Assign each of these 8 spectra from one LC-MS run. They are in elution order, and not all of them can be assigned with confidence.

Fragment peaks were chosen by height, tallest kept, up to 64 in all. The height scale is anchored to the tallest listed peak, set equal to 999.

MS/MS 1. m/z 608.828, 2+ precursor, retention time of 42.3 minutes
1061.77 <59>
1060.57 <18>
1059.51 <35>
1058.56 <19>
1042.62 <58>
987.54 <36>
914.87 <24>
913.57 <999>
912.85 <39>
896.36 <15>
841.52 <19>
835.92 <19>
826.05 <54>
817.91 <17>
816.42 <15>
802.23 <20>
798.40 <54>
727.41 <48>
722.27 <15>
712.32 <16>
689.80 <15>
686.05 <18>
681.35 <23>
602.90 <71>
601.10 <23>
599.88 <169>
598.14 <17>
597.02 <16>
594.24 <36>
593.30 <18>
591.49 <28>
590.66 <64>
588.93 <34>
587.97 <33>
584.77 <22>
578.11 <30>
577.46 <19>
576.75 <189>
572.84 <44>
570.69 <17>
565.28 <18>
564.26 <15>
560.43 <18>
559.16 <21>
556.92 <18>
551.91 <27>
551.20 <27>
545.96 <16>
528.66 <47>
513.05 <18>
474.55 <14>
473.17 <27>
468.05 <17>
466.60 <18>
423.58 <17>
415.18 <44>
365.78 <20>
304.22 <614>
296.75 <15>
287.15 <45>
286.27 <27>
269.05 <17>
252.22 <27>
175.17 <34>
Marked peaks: 175.17 y1 +R | 304.22 y2 +E | 415.18 b2 +[TMT6plex]-GQ | 727.41 b5 +LAQ | 798.40 b6 +A | 913.57 b7 +D | 1042.62 b8 +E | 286.27 y2-H2O | 473.17 y4-NH3 | 599.88 prec-H2O++
Sequence: [TMT6plex]-GQLAQADER [90%]
Mods: a TMT 6/10/11-plex tag on the N-terminus
Chemical formula: C47[13C]4H86N15[15N]O18
Intensity explained: 57%
Taxon: Paratrimastix pyriformis

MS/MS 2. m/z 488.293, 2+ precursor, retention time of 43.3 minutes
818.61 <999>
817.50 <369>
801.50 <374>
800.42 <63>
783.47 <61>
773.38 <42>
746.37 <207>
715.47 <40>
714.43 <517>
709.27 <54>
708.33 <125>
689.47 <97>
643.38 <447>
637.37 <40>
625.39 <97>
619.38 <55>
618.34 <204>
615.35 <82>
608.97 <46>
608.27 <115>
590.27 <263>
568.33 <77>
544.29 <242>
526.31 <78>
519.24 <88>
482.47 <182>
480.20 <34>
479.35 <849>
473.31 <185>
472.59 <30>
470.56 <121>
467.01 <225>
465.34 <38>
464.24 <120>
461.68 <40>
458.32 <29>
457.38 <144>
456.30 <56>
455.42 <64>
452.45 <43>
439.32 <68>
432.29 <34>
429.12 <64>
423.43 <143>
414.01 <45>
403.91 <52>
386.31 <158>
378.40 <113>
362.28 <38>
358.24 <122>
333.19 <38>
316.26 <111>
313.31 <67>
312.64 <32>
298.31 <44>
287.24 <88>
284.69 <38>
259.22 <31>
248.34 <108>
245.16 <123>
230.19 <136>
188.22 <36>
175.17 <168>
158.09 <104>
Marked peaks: 175.17 y1 +R | 333.19 y3 +AS | 432.29 y4 +V | 519.24 y5 +S | 590.27 y6 +A | 689.47 y7 +V | 287.24 b1 +[TMT6plex]-G | 386.31 b2 +V | 457.38 b3 +A | 544.29 b4 +S | 643.38 b5 +V | 714.43 b6 +A | 801.50 b7 +S | 158.09 y1-NH3 | 245.16 y2-NH3 | 316.26 y3-NH3 | 439.32 b3-H2O | 526.31 b4-H2O | 625.39 b5-H2O | 783.47 b7-H2O | 259.22 a1 | 358.24 a2 | 479.35 prec-H2O++ | 458.32 b3 M+1 | 715.47 b6 M+1
Sequence: [TMT6plex]-GVASVASR [98%]
Mods: a TMT 6/10/11-plex tag on the N-terminus
Chemical formula: C38[13C]4H75N12[15N]O13
Intensity explained: 49%

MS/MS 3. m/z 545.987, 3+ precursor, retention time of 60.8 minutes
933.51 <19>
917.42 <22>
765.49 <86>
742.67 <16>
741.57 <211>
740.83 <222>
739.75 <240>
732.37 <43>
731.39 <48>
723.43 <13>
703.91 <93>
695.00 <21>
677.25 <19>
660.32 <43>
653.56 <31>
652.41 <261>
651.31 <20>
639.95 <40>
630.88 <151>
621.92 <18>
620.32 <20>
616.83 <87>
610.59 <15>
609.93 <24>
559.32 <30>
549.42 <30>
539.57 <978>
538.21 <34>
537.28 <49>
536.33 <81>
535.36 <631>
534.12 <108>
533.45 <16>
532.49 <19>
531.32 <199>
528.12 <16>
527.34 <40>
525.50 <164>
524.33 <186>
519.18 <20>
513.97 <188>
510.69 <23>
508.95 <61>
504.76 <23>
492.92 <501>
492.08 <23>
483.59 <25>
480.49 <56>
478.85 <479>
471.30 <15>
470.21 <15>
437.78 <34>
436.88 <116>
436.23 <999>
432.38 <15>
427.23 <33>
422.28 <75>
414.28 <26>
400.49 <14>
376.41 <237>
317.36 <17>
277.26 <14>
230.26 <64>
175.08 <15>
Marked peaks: none made
Sequence: unknown

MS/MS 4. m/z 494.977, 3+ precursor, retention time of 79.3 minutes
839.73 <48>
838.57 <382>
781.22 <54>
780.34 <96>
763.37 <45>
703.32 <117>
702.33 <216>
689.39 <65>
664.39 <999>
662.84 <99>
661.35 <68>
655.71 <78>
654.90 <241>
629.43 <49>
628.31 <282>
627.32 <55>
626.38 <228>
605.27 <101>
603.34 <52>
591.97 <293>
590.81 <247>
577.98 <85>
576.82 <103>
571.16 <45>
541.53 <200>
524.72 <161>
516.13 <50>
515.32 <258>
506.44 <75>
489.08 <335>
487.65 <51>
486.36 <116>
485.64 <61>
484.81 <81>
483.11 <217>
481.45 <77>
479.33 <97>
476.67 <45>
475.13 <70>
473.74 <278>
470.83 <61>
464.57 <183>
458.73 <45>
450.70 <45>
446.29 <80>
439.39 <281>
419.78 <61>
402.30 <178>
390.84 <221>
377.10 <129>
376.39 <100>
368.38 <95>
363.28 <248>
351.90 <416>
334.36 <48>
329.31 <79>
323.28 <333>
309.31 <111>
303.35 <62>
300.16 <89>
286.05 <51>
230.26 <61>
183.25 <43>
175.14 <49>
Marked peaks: 175.14 y1 +R | 303.35 y3 +AG | 402.30 y4 +V | 515.32 y5 +I | 838.57 y8 +PLI | 329.31 b1 +[TMT6plex]-V | 323.28 b3++ +C[Carbamidomethyl]R | 484.81 b6++ +PLI | 541.53 b7++ +I | 590.81 b8++ +V | 626.38 b9++ +A | 654.90 b10++ +G | 628.31 y6 or b3-NH3 | 516.13 y5 M+1 | 839.73 y8 M+1
Sequence: [TMT6plex]-VC[Carbamidomethyl]RPLIIVAGR [99%]
Mods: a TMT 6/10/11-plex tag on the N-terminus and carbamidomethylation on C2
Chemical formula: C63[13C]4H120N19[15N]O15S
Intensity explained: 29%
Taxon: Paratrimastix pyriformis

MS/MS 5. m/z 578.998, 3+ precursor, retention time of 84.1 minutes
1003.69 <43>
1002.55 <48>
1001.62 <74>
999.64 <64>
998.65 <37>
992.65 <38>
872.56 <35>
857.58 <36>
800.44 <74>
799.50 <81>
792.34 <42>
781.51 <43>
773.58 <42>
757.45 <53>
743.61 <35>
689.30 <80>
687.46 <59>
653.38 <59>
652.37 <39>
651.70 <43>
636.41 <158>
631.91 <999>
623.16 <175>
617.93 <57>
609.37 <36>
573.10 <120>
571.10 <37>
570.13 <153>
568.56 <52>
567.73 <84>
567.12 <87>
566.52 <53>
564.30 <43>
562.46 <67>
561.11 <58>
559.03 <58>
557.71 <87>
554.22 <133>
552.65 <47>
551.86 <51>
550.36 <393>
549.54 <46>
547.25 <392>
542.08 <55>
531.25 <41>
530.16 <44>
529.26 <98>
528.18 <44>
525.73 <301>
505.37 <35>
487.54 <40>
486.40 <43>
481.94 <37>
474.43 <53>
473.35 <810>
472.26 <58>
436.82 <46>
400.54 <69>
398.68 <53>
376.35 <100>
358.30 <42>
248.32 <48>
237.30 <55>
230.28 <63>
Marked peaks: none made
Sequence: unidentified

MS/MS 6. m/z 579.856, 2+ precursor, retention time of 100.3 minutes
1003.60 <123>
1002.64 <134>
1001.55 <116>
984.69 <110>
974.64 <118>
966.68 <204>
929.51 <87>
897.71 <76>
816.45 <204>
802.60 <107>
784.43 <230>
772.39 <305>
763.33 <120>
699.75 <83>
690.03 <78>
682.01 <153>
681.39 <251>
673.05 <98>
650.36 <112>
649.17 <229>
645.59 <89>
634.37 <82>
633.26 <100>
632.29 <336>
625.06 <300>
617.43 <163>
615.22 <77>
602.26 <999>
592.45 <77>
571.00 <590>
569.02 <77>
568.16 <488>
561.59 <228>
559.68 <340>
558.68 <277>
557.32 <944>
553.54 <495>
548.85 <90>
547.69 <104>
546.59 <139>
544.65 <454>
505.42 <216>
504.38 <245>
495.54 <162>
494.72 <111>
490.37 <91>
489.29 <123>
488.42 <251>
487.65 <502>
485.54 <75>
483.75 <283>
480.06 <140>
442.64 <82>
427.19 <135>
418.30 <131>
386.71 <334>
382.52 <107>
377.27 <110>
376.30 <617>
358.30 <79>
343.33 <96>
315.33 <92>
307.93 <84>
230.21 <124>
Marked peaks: 602.26 y5 | 816.45 y7 +VD | 343.33 b1 +[TMT6plex]-L | 557.32 b3 +VD | 784.43 b5 +LN | 897.71 b6 +I | 984.69 b7 +S | 358.30 y3-NH3 | 315.33 a1 | 571.00 prec-H2O++
Sequence: [TMT6plex]-LVDLNISR [90%]
Mods: a TMT 6/10/11-plex tag on the N-terminus
Chemical formula: C48[13C]4H92N13[15N]O15
Intensity explained: 25%
Taxon: Paratrimastix pyriformis

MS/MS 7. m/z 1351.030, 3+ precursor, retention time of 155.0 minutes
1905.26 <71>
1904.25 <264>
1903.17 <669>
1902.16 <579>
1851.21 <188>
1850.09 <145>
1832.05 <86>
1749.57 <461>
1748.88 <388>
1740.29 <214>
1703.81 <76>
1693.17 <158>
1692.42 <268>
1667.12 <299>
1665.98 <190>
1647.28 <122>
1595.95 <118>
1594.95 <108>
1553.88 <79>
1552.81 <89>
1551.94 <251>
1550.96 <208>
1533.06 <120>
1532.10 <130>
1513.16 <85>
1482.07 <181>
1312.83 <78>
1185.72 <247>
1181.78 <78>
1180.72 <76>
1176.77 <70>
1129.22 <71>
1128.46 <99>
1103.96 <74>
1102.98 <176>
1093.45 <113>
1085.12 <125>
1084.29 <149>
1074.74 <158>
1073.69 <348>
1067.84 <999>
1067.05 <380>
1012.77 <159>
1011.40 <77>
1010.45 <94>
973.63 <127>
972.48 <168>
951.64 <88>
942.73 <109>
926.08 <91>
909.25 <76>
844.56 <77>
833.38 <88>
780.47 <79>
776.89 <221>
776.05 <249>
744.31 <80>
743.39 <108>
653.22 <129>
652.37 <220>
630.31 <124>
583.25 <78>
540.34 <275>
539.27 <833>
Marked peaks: none made
Sequence: unidentified

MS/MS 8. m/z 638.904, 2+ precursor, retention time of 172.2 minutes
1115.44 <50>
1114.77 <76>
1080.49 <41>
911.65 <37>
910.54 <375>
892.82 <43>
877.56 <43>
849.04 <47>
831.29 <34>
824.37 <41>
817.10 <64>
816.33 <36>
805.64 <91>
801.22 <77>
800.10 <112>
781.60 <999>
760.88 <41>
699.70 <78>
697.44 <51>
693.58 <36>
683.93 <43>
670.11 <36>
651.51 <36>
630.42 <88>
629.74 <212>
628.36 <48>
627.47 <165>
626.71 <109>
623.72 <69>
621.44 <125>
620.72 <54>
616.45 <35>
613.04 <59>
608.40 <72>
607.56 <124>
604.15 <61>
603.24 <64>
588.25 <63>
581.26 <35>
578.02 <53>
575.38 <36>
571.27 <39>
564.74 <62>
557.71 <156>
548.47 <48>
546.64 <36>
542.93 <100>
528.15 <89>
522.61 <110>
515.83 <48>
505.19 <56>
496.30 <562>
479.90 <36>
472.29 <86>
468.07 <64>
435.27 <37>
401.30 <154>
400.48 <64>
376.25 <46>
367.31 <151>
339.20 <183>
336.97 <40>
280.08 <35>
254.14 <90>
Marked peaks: none made
Sequence: no peptide assigned

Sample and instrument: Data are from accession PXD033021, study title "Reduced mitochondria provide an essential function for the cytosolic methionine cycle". The sample comes from Paratrimastix pyriformis. Conditions of this sample: material: cells; tmt channels: differential centrifugation subcellular fractions (LOPIT). Proteolysis was carried out with trypsin. Fragmentation: CID; instrument: Orbitrap Fusion. The fragment scans are low resolution (about ±0.5 m/z).